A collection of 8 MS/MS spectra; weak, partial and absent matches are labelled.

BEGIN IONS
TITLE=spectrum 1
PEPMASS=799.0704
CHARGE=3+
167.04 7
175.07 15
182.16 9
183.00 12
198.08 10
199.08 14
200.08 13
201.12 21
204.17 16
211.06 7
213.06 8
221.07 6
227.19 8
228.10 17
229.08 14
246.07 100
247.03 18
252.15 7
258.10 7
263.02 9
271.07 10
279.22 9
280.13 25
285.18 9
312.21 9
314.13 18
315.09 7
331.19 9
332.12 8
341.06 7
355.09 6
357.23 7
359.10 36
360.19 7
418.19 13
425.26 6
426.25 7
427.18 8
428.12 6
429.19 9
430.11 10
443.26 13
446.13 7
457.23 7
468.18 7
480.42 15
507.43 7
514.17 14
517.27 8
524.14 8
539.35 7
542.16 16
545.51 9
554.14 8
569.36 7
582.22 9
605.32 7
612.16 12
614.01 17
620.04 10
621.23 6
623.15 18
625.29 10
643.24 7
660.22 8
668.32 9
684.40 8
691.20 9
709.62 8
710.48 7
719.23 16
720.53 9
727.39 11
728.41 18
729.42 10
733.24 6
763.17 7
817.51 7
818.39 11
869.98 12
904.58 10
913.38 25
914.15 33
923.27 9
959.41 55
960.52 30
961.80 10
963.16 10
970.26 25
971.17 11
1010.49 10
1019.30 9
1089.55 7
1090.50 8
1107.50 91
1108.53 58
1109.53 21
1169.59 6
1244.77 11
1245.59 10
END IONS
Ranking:
- MNILSSQS(ph)PLHPSTLNAVIHR	good
- MNILSS(ph)QSPLHPSTLNAVIHR	speculative
Ion assignments (top candidate): 175.07 = y1, 213.06 = y3^2+, 228.10 = b2-18, 246.07 = b2, 312.21 = y2, 331.19 = a3, 341.06 = b3-18, 359.10 = b3, 360.19 = b3 isotope, 425.26 = y3, 524.14 = y4, 542.16 = b5-17, 554.14 = y10^2+, 623.15 = y11^2+, 684.40 = b12-18^2+, 869.98 = y16-98^2+, 913.38 = a8 or y17-98^2+, 923.27 = b8-18 or y8, 1010.49 = y9, 1019.30 = y18^2+, 1089.55 = y10-18, 1107.50 = y10, 1108.53 = y10 isotope, 1244.77 = y11, 1245.59 = y11 isotope

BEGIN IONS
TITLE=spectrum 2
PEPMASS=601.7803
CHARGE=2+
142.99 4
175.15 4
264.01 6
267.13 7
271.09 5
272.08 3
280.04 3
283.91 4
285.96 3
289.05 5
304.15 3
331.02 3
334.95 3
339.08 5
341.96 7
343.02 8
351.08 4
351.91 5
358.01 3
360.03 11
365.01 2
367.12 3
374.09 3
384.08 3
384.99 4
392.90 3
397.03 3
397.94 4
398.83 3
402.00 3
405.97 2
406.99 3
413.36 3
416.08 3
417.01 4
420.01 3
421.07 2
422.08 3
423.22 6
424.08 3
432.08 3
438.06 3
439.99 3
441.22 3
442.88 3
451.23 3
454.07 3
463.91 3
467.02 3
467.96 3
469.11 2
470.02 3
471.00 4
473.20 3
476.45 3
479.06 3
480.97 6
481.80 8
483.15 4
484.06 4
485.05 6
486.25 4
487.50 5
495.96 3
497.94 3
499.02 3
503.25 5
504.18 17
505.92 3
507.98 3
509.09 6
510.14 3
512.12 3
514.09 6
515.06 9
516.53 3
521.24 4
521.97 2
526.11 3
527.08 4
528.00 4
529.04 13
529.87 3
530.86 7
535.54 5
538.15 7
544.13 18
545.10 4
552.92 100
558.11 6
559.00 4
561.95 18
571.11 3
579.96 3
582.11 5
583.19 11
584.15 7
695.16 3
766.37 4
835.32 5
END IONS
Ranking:
- RLS(ph)ASSTGSTR	good
- RLSASS(ph)TGSTR	speculative
Ion assignments (top candidate): 175.15 = y1, 504.18 = y5-17, 515.06 = b10^2+ or y10-18^2+, 521.24 = y5, 552.92 = prec-98^2+, 835.32 = y9-98

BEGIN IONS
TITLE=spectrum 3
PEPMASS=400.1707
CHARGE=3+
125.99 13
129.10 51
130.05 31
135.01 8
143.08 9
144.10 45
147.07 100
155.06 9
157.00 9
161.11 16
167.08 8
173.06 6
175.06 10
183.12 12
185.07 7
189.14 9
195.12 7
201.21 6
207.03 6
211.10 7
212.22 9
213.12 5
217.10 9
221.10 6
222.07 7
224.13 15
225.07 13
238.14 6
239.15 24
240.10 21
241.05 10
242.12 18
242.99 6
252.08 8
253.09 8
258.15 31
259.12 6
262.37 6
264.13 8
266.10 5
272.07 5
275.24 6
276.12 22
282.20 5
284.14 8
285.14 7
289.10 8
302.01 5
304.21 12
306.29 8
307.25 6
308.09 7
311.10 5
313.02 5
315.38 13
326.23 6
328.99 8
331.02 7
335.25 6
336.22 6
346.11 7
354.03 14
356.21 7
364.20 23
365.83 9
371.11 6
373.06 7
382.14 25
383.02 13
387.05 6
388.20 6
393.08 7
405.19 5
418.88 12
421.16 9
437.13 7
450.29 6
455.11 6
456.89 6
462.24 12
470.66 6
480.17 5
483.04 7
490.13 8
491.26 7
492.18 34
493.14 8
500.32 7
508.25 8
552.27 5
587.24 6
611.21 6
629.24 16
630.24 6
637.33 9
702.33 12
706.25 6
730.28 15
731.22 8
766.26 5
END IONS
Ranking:
- TSS(ph)LTHSEEK	tentative
- TS(ph)SLTHSEEK	speculative
- TSSLT(ph)HSEEK	speculative
Ion assignments (top candidate): 129.10 = y1-18, 147.07 = y1, 161.11 = a2, 189.14 = b2, 258.15 = b3-98 or y2-18, 276.12 = y2, 315.38 = y5^2+, 354.03 = b6^2+, 365.83 = y6^2+, 371.11 = b4-98, 405.19 = y3, 462.24 = b8^2+, 492.18 = y4, 493.14 = y4 isotope, 629.24 = y5, 630.24 = y5 isotope, 730.28 = y6, 731.22 = y6 isotope

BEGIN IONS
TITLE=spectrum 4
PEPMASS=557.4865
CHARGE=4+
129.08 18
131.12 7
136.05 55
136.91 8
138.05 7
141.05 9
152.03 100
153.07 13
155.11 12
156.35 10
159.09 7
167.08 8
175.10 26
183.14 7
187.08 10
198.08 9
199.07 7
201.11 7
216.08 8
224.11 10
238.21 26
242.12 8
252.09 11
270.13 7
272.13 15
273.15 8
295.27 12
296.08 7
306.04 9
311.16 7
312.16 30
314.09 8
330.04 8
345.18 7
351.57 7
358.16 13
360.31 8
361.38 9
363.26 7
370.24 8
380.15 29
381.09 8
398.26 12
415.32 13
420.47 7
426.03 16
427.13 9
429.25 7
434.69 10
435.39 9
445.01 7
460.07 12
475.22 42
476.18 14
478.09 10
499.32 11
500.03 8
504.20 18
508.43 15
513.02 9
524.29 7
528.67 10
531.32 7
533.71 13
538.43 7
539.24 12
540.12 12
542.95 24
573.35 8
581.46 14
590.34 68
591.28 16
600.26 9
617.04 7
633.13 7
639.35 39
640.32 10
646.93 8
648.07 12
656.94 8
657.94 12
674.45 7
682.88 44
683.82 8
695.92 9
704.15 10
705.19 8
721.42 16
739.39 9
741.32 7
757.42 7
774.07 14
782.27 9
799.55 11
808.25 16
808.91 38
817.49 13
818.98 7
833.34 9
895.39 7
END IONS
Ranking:
- KSS(ph)ISS(ph)ISGRDDLMDYHR	speculative
- KSSIS(ph)S(ph)ISGRDDLMDYHR	speculative
- KSS(ph)IS(ph)SISGRDDLMDYHR	speculative
- KS(ph)SISS(ph)ISGRDDLMDYHR	speculative
Ion assignments (top candidate): 136.05 = imm Y, 175.10 = y1, 198.08 = b2-18, 216.08 = b2, 312.16 = y2, 398.26 = b4-98, 475.22 = y3, 476.18 = y3 isotope, 504.20 = b9^2+, 590.34 = y4, 591.28 = y4 isotope, 639.35 = y10^2+, 682.88 = y11^2+, 721.42 = y5, 739.39 = y12^2+

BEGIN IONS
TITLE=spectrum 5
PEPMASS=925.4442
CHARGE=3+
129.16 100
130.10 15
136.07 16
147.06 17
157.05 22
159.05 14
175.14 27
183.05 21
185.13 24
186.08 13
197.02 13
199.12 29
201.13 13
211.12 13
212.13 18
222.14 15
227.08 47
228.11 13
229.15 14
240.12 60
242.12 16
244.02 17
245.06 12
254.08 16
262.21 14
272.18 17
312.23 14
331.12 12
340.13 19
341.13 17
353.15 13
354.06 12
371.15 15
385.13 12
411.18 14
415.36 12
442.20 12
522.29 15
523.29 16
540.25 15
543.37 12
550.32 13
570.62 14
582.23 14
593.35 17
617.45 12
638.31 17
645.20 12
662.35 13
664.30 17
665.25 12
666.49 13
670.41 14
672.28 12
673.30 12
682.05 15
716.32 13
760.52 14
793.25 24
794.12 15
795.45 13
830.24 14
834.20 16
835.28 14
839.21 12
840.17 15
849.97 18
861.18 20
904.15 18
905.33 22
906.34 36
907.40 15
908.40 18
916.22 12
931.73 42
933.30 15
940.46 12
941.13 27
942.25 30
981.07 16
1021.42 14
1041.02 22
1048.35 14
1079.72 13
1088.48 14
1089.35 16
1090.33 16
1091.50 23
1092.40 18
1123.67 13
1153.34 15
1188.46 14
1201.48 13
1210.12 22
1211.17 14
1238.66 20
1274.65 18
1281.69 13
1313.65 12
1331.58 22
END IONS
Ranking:
- EKPELAEPSHLNGPSS(ph)DLEAAFLSR	fair
- EKPELAEPSHLNGPS(ph)SDLEAAFLSR	speculative
Ion assignments (top candidate): 129.16 = b2^2+, 175.14 = y1, 240.12 = b2-18, 244.02 = y2-18, 522.29 = y4, 593.35 = y5, 664.30 = y6, 793.25 = y7, 906.34 = y8, 907.40 = y8 isotope, 931.73 = y17-18^2+, 941.13 = y17^2+, 942.25 = b18-98^2+, 1021.42 = y9, 1089.35 = y20^2+, 1091.50 = b20^2+, 1188.46 = y10, 1331.58 = y13-98

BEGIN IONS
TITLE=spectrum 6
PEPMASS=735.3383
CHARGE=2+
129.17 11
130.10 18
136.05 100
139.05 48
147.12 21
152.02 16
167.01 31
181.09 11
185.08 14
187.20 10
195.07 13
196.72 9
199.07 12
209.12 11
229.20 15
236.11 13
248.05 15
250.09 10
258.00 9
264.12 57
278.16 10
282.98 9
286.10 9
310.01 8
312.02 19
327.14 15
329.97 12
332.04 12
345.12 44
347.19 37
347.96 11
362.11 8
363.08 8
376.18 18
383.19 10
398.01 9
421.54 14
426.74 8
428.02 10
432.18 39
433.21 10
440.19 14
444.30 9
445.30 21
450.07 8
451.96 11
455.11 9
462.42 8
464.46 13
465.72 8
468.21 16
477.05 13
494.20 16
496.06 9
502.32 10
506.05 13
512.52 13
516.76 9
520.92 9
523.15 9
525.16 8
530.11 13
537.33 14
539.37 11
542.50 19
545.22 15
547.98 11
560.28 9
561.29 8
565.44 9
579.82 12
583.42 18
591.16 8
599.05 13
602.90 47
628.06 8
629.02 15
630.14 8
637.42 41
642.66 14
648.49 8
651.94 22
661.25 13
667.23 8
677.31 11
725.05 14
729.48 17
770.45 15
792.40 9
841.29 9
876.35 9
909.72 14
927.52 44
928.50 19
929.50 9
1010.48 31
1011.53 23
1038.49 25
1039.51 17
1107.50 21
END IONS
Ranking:
- S(ph)PPT(ph)PTALLSPTK	firm
Ion assignments: 130.10 = y1-17, 147.12 = y1, 167.01 = b2-98, 248.05 = y2 or b2-17, 264.12 = b3-98, 345.12 = y3, 362.11 = b3, 432.18 = y4, 433.21 = y4 isotope, 464.46 = y9^2+, 525.16 = b4-18, 602.90 = y12-98^2+, 651.94 = y12^2+, 729.48 = y7, 927.52 = y9, 928.50 = y9 isotope, 1010.48 = y10-98, 1011.53 = y10-98 isotope, 1038.49 = b9, 1039.51 = b9 isotope

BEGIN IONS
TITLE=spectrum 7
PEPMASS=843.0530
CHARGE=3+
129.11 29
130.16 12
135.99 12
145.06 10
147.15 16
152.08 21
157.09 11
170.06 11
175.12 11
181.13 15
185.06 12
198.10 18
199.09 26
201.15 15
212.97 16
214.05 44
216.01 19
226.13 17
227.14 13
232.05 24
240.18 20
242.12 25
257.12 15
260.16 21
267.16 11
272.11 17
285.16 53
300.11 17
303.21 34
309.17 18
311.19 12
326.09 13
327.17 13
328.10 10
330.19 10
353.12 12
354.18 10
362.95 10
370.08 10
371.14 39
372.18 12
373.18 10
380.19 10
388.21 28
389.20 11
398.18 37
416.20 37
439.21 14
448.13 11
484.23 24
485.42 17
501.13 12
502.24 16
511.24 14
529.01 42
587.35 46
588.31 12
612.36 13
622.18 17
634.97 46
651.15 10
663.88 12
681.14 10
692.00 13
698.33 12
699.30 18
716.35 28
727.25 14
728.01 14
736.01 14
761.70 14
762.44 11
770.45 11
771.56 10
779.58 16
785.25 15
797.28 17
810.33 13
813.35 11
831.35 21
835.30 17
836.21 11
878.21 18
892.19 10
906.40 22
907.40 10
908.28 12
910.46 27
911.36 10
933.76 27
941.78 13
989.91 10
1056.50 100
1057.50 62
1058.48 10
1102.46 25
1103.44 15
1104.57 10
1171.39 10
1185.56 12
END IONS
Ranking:
- SGSALLQSQSS(ph)TEDPKDEPTELK	speculative
- SGSALLQSQSST(ph)EDPKDEPTELK	speculative
- SGSALLQSQS(ph)STEDPKDEPTELK	speculative
Ion assignments (top candidate): 129.11 = y1-18, 145.06 = b2, 147.15 = y1, 214.05 = b3-18, 232.05 = b3, 242.12 = y2-18, 260.16 = y2, 285.16 = b4-18, 303.21 = b4, 388.21 = a5, 389.20 = y3, 398.18 = b5-18, 416.20 = b5, 511.24 = b6-18, 529.01 = y9^2+, 587.35 = y5, 588.31 = y5 isotope, 698.33 = y6-18, 716.35 = y6, 736.01 = b15-98^2+ or y13-98^2+, 813.35 = y7-18, 831.35 = y7, 906.40 = b17^2+, 1056.50 = y9, 1057.50 = y9 isotope

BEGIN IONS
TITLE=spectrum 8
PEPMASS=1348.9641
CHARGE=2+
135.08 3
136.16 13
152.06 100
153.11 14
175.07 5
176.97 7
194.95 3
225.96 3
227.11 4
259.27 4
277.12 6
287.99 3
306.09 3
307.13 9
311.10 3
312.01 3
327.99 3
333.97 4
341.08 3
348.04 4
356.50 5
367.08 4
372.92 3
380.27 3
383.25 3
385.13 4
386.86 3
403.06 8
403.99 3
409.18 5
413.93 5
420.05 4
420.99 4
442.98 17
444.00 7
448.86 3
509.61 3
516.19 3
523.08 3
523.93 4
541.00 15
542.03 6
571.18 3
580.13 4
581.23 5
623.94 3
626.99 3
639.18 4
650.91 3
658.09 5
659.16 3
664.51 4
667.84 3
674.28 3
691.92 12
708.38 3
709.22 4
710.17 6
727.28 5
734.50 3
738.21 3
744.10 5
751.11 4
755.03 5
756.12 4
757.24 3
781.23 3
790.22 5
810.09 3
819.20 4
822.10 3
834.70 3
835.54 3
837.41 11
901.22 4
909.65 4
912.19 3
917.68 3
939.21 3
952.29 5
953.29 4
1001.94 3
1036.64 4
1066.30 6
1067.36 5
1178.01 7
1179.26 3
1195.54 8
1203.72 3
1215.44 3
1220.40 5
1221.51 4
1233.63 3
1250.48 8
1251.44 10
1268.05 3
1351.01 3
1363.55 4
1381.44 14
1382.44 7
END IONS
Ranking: no confident match

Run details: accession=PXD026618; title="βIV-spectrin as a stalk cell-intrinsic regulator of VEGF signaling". Organism of origin: Mus musculus. The instrument in this experiment was Orbitrap Fusion Lumos. Fragment m/z values are accurate only to about 0.5.